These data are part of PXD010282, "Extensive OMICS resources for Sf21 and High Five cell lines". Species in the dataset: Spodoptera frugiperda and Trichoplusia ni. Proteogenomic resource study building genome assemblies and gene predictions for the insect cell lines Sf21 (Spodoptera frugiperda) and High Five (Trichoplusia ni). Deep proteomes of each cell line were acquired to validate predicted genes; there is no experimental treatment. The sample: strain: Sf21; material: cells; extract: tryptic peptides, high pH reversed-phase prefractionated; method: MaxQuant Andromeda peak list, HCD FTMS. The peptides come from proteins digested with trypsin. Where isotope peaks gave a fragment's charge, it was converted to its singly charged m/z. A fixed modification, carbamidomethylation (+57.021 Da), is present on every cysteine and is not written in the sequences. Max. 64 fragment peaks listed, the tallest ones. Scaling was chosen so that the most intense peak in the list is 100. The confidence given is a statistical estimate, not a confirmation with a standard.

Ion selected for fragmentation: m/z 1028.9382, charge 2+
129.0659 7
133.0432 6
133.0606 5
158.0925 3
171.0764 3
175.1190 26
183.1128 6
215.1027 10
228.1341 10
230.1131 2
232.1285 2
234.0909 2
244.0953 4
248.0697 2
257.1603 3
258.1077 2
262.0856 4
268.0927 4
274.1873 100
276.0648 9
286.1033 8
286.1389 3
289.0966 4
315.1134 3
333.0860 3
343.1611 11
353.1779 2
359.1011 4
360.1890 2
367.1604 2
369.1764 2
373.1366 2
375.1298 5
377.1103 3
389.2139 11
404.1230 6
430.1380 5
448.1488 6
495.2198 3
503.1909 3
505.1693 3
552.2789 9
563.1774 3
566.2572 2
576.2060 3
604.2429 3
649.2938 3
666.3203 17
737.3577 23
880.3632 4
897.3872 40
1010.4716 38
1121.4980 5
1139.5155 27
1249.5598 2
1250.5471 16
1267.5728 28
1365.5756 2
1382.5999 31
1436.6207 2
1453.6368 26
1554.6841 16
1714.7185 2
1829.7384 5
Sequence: GAVDCTADQELCANYDVR
How sure: high
Next best: nothing close
Mods: only the fixed ones | Formula: C82H129N25O33S2 | Share of listed intensity explained: 87% | Precursor neutral mass: 2055.862 Da
Peaks accounted for:
129.0659 7 (b2)
133.0432 6 (immonium C(cam))
133.0606 5 (unknown)
158.0925 3 (y1-NH3)
171.0764 3 (unknown)
175.1190 26 (y1)
183.1128 6 (unknown)
215.1027 10 (internal VD)
228.1341 10 (b3)
230.1131 2 (internal QE-CO)
232.1285 2 (unknown)
234.0909 2 (internal CT-CO)
244.0953 4 (unknown)
248.0697 2 (internal DC-CO)
257.1603 3 (y2-NH3)
258.1077 2 (internal QE)
262.0856 4 (internal CT)
268.0927 4 (unknown)
274.1873 100 (y2)
276.0648 9 (internal DC)
286.1033 8 (unknown)
286.1389 3 (internal AVD)
289.0966 4 (unknown)
315.1134 3 (unknown)
333.0860 3 (unknown)
343.1611 11 (b4)
353.1779 2 (unknown)
359.1011 4 (internal DCT-H2O)
360.1890 2 (unknown)
367.1604 2 (unknown)
369.1764 2 (unknown)
373.1366 2 (internal DQE)
375.1298 5 (unknown)
377.1103 3 (internal DCT)
389.2139 11 (y3)
404.1230 6 (unknown)
430.1380 5 (unknown)
448.1488 6 (internal DCTA)
495.2198 3 (unknown)
503.1909 3 (b5)
505.1693 3 (unknown)
552.2789 9 (y4)
563.1774 3 (unknown)
566.2572 2 (unknown)
576.2060 3 (unknown)
604.2429 3 (b6)
649.2938 3 (y5-NH3)
666.3203 17 (y5)
737.3577 23 (y6)
880.3632 4 (y7-NH3)
897.3872 40 (y7)
1010.4716 38 (y8)
1121.4980 5 (y9-H2O)
1139.5155 27 (y9)
1249.5598 2 (y10-H2O)
1250.5471 16 (y10-NH3)
1267.5728 28 (y10)
1365.5756 2 (y11-NH3)
1382.5999 31 (y11)
1436.6207 2 (y12-NH3)
1453.6368 26 (y12)
1554.6841 16 (y13)
1714.7185 2 (y14)
1829.7384 5 (y15)